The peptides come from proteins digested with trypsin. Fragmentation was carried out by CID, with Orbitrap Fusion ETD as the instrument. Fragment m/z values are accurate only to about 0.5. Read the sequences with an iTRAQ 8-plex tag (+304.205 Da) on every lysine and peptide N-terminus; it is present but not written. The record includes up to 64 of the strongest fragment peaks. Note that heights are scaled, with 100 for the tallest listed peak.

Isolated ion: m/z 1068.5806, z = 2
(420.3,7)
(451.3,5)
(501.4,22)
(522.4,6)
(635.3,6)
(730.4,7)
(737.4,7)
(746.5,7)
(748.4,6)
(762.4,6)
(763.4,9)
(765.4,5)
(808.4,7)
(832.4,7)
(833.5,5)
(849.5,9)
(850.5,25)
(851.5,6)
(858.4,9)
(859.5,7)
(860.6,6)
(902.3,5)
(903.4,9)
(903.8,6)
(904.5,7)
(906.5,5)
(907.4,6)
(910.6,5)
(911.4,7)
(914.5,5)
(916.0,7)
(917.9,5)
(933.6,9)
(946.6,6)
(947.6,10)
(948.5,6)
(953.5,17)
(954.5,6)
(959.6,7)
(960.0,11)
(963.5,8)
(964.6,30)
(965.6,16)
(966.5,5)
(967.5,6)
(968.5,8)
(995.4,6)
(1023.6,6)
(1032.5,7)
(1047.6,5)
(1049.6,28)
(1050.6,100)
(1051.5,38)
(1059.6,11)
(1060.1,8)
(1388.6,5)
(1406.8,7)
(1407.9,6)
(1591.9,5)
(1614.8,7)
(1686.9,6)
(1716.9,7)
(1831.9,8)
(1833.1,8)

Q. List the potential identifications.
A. DYFGAHTYELLAK
Estimated probability: 99%

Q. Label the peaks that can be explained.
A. y1 451.3 | y2 522.4 | y3 635.3 | y4 748.4 | y10 1406.8 | y12 1716.9 | b1 420.3 | b5 858.4 | b6 995.4 | b9 1388.6 | b11 1614.8 | y6-NH3 1023.6 | a6 967.5 | prec-H2O 2+ 1059.6 | y10 13C 1407.9

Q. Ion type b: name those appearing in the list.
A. b1, b5, b6, b9 and b11.

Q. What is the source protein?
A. 6-phosphogluconate dehydrogenase, decarboxylating (PGD, P52209), residues 448 to 460.

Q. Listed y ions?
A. y1, y2, y3, y4, y10 and y12.

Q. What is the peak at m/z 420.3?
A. The ion observed at m/z 420.3 is b1. It represents the first residue (D), charge 1+.